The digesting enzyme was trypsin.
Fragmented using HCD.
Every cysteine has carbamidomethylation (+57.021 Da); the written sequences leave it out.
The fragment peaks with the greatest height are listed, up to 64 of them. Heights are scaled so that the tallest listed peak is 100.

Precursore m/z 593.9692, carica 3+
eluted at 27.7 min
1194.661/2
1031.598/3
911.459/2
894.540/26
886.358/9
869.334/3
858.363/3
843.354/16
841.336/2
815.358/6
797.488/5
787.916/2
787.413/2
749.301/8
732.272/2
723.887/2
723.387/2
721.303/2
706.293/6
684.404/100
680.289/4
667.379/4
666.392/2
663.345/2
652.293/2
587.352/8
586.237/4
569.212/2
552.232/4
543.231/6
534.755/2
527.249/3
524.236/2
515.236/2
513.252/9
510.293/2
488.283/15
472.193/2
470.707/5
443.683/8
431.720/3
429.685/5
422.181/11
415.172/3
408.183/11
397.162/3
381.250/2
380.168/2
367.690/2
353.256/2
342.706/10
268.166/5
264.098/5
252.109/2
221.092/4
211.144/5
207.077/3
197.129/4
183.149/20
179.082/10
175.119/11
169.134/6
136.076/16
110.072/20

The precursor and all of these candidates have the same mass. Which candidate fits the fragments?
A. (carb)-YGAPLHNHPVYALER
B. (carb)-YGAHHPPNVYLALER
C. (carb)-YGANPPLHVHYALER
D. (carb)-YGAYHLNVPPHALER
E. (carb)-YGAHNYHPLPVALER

E. The matched b and y ions number 6 for A, 8 for B, 6 for C, 6 for D and 18 for E.

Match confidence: 0.85
Ions assigned:
| m/z | ion |
|---|---|
| 110.072 | immonium H |
| 136.076 | immonium Y |
| 169.134 | PV-CO internal |
| 175.119 | y1 |
| 179.082 | a1 |
| 183.149 | PL-CO internal |
| 197.129 | PV internal |
| 207.077 | b1 |
| 211.144 | PL internal |
| 252.109 | HN internal |
| 264.098 | b2 |
| 268.166 | PVA internal |
| 342.706 | y6²⁺ |
| 380.168 | GAHN internal |
| 381.250 | LPVA internal |
| 415.172 | HNY internal |
| 443.683 | b7²⁺ |
| 472.193 | b4 |
| 488.283 | y4 |
| 510.293 | PVALE internal |
| 552.232 | HNYH internal |
| 569.212 | b5-NH3 |
| 586.237 | b5 |
| 587.352 | y5 |
| 666.392 | y6-H2O |
| 667.379 | y6-NH3 |
| 684.404 | y6 |
| 721.303 | a6 |
| 723.387 | y12²⁺ |
| 723.887 | y12²⁺+i |
| 732.272 | b6-NH3 |
| 749.301 | b6 |
| 787.413 | y14²⁺ |
| 787.916 | y14²⁺+i |
| 797.488 | y7 |
| 858.363 | a7 |
| 869.334 | b7-NH3 |
| 886.358 | b7 |
| 894.540 | y8 |
| 1031.598 | y9 |
| 1194.661 | y10 |